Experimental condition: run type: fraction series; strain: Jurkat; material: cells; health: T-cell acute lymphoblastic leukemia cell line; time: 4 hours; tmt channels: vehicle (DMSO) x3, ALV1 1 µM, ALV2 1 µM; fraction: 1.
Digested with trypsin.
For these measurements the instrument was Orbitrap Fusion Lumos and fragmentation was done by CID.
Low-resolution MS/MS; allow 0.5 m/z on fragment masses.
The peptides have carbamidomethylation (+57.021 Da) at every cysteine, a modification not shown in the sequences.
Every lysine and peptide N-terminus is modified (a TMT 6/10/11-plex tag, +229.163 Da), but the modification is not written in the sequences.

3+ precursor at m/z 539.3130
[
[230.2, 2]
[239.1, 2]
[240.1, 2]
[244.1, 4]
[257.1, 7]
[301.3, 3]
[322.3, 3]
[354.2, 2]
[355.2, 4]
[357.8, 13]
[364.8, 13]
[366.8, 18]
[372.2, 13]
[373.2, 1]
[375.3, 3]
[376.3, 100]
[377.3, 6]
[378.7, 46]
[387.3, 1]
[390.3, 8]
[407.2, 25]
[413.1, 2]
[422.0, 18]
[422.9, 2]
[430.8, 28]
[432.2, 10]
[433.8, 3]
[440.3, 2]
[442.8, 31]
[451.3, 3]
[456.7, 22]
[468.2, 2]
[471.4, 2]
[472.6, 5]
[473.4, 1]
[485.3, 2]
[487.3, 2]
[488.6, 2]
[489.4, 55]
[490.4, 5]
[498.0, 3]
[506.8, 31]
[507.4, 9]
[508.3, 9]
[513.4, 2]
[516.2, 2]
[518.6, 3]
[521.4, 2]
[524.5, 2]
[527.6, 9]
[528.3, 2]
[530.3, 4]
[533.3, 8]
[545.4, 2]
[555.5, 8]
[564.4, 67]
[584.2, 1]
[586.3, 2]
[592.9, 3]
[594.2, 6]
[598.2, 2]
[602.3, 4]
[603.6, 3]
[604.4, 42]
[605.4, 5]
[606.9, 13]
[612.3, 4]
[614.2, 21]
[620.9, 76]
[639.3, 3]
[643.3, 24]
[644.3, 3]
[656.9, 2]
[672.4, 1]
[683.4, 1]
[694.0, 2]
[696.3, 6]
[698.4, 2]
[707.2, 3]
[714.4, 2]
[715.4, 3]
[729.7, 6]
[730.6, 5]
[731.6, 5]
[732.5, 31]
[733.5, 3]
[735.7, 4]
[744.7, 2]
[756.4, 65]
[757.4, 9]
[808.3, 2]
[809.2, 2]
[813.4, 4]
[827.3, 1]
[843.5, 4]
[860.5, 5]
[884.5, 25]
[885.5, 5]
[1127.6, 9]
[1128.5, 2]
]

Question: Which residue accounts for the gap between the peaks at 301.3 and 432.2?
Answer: With a residue mass of 131.0, methionine (M) matches the gap of 130.9.

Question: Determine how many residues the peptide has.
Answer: Peptide length = 11 residues.

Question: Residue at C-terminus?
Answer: K = lysine.

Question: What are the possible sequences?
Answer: {"AMGPGIQQDIK": "99%"}

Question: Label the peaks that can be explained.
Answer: y1 = 376.3, b10++ = 620.9, y8++ or b9++ = 564.4, b6 = 756.4, y2 = 489.4, b6++ = 378.7, y3 = 604.4, b8++ = 506.8, y4 = 732.5, b7++ = 442.8, y5++ = 430.8, b7 = 884.5, b5 = 643.3, y5-H2O++ = 422.0, y4++ = 366.8, b2 = 432.2, b6 iso1 = 757.4, b9 = 1127.6, precursor-H2O+++ = 533.3, y1 iso1 = 377.3, y2 iso1 = 490.4, y5 = 860.5, y3 iso1 = 605.4, b7 iso1 = 885.5, y4 iso1 = 733.5, b1 = 301.3, b5++ = 322.3, y9++ = 592.9, b5 iso1 = 644.3, y6++ = 487.3, y4-H2O = 714.4, b4 = 586.3, b9 iso1 = 1128.5

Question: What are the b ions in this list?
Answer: b1, b2, b4, b5, b6, b7, b8, b9 and b10.

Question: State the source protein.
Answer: Serine/threonine-protein kinase mTOR (MTOR, P42345), residues 492 to 502.

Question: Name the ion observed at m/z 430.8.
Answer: m/z 430.8 is due to y5++, that is, the last 5 residues (QQDIK), charge 2+.

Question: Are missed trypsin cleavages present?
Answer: Zero.